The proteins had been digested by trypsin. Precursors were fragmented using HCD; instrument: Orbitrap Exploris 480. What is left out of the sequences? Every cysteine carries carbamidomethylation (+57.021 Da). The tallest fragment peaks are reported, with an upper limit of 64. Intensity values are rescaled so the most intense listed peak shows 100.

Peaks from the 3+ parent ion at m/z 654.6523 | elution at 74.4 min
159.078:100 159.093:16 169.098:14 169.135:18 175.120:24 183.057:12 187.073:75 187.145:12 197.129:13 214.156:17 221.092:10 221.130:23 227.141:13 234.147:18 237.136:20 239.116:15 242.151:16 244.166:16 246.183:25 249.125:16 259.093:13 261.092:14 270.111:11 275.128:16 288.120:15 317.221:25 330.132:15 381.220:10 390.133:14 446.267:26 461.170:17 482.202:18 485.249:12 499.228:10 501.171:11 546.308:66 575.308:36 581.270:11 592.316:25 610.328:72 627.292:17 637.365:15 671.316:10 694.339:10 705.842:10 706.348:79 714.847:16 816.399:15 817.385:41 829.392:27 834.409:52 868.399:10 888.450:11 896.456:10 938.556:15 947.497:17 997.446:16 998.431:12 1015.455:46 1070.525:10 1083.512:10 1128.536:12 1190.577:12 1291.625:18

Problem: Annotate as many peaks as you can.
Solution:
| m/z | ion |
|---|---|
| 159.078 | a2 |
| 187.073 | b2 |
| 214.156 | int LQ-CO |
| 221.130 | int TF-CO |
| 237.136 | int VH |
| 239.116 | int HT |
| 242.151 | int LQ |
| 246.183 | y2 |
| 249.125 | int TF |
| 259.093 | int EE |
| 261.092 | int ME |
| 270.111 | b3-H2O |
| 288.120 | b3 |
| 317.221 | y3 |
| 330.132 | int EEA |
| 390.133 | int MEE |
| 446.267 | y4 |
| 461.170 | int MEEA |
| 482.202 | int HTNE |
| 499.228 | b9-H2O++ |
| 575.308 | y5 |
| 671.316 | b6 |
| 705.842 | y12-H2O++ |
| 706.348 | y6 |
| 714.847 | y12++ |
| 816.399 | y7-H2O |
| 817.385 | y7-NH3 |
| 834.409 | y7 |
| 868.399 | b8-H2O |
| 888.450 | y15++ |
| 947.497 | y8 |
| 997.446 | b9-H2O |
| 998.431 | b9-NH3 |
| 1015.455 | b9 |
| 1128.536 | b10 |
| 1190.577 | y10 |
| 1291.625 | y11 |

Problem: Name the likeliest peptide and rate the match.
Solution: GETFVHTNELQMEEAVK
Match probability: 0.99

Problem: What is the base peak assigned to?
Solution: The peak at m/z 159.078 belongs to a2, i.e. the first 2 residues (GE), charge 1+, minus CO.

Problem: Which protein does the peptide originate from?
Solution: Sex-specific storage-protein 1 (SP1, P09179), residues 97 to 113 (other genes whose proteins hold it: 1).